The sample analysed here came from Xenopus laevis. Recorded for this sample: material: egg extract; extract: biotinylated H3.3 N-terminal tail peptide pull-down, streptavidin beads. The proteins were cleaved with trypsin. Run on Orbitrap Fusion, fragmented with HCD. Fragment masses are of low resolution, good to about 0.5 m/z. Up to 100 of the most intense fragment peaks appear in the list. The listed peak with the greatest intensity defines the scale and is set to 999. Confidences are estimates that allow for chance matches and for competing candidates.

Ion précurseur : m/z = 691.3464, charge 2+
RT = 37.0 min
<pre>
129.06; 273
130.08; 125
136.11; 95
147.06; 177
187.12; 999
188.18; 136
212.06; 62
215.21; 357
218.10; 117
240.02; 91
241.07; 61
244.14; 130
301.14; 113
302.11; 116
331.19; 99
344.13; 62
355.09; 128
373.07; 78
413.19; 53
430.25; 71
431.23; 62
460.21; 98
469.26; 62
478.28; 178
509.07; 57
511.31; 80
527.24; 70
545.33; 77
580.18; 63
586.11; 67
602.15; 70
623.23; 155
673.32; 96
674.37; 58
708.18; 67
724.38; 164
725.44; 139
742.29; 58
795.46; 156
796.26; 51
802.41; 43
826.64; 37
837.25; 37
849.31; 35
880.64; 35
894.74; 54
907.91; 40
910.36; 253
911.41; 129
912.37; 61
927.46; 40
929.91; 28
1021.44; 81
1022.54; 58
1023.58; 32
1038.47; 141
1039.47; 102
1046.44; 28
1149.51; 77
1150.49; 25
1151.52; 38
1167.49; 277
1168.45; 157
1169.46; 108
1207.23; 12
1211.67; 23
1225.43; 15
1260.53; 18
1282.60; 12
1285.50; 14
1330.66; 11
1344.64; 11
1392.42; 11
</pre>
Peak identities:
y1-H2O	129.06
immonium Y	136.11
y1	147.06
a2	187.12
b2	215.21
y2	218.10
y3	331.19
b3	344.13
y4	460.21
y5	623.23
y6	724.38
b7-NH3	742.29
y7	795.46
y8	910.36
y8 M+1	911.41
y9-NH3	1021.44
y9-NH3 M+1	1022.54
y9	1038.47
y9 M+1	1039.47
y10-H2O	1149.51
y10	1167.49
y10 M+1	1168.45
Top hit: TLEQDATYEIAK
Match probability: 99%
Elemental formula: C60H96N14O23; Monoisotopic mass: 1380.6773 Da; Intensity explained: 57%; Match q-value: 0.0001; Precursor neutral mass: 1380.678 Da; Order taken from the database: T1-L2